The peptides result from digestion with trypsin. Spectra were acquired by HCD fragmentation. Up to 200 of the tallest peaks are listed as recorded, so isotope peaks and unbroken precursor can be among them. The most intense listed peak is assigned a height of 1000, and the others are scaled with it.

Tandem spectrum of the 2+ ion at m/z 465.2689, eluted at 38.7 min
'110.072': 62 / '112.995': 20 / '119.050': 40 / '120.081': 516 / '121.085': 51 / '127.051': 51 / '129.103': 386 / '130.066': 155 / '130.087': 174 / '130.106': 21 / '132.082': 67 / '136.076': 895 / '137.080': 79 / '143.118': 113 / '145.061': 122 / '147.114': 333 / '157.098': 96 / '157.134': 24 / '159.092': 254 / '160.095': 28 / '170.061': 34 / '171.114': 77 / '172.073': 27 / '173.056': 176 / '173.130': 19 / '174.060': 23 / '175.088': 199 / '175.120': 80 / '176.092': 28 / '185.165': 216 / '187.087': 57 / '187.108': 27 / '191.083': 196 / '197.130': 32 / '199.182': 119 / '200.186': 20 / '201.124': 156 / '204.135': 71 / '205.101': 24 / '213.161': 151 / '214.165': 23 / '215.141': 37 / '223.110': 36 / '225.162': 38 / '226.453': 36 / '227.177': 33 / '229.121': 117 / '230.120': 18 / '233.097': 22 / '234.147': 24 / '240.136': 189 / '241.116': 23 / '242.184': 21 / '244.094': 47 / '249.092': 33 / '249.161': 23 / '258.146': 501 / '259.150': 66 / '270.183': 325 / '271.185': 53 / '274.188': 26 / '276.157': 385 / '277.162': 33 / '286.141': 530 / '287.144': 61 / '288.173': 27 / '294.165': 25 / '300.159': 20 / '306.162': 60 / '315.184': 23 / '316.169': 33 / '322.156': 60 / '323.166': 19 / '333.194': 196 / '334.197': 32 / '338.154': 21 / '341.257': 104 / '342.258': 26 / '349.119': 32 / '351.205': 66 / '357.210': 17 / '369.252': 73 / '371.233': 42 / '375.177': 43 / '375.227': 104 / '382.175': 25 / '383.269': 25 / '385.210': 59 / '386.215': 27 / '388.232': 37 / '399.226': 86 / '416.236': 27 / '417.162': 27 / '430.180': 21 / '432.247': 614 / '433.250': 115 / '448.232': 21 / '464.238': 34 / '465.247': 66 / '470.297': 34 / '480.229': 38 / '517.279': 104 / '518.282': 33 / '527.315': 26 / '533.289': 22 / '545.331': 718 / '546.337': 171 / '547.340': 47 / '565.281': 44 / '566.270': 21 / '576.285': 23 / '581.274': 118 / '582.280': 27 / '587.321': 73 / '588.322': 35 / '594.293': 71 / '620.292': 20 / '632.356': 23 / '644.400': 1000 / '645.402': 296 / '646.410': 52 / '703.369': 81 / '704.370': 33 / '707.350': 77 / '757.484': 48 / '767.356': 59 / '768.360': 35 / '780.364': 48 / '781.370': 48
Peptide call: DGIVLGVEK, probability 0.99
Mods: none; Theoretical neutral mass: 928.5229 Da; Error: +0.3 ppm; Backbone bonds with an ion: 7 of 8; Neutral mass: 928.523 Da
Matched peaks: y1 147.114; y2 276.157; y3 375.227; y4 432.247; y5 545.331; y6 644.400; y7 757.484; b2 173.056; b3 286.141; b4 385.210; y1-18 129.103; y1-17 130.087; a2 145.061; a3 258.146; GIV internal 270.183; VLGV internal 369.252; GIVL internal 383.269; LGVE internal 399.226; y1-18 M+1 130.106; b2 M+1 174.060; a3 M+1 259.150; GIV internal M+1 271.185; y2 M+1 277.162; b3 M+1 287.144; b4 M+1 386.215; y4 M+1 433.250; y5 M+1 546.337; y5 M+2 547.340; y6 M+1 645.402; y6 M+2 646.410